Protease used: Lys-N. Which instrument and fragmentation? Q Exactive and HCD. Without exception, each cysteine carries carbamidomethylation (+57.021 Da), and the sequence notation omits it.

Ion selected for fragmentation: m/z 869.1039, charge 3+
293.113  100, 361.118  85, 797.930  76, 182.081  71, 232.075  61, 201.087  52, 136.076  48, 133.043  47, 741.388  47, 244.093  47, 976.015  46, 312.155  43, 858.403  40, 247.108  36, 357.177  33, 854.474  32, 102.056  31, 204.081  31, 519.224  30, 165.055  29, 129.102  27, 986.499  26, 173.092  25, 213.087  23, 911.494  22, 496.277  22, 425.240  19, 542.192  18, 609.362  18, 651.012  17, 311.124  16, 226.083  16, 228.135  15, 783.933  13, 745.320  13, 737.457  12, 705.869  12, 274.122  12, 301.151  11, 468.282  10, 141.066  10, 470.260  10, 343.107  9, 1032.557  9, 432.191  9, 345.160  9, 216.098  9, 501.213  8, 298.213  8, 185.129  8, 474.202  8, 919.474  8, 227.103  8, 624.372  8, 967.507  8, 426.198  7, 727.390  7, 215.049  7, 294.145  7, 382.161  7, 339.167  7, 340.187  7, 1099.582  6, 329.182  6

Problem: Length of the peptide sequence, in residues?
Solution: It has 23 residues.

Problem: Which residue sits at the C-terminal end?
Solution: Tyrosine (Y).

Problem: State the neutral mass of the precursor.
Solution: It is 2604.290 Da, since (m/z − 1.00728) × 3 gives that value.

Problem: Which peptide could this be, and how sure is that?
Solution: {"KGDMSPELKPDVLALINEICAEY": 0.99}

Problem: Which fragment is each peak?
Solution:
102.056,imm. E
133.043,imm. C(cam)
136.076,imm. Y
173.092,int AE-28
182.081,y_1
185.129,int LA
201.087,int AE
204.081,int CA-28
213.087,int PD
216.098,int NE-28
226.083,int NE-18
227.103,int PE
228.135,int IN
232.075,int CA
244.093,int NE
274.122,int IC
293.113,y_2-18
298.213,int LAL
301.151,b_3
311.124,y_2
312.155,int PDV
339.167,int INE-18
340.187,int PEL
343.107,int CAE-18
345.160,int ICA
357.177,int INE
361.118,int CAE
382.161,y_3
425.240,int PDVL
432.191,b_4
468.282,int PELK
470.260,int LINE
474.202,int EICA
496.277,int PDVLA
501.213,b_5-18
519.224,b_5
542.192,y_4
609.362,int PDVLAL
705.869,b_13^2
741.388,b_14^2
745.320,b_7
797.930,b_15^2
854.474,b_16^2
858.403,b_8
911.494,b_17^2
967.507,b_18-17^2
976.015,b_18^2
986.499,b_9
1032.557,b_19^2

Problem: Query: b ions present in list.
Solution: b3, b4, b5, b7, b8, b9, b13, b14, b15, b16, b17, b18 and b19.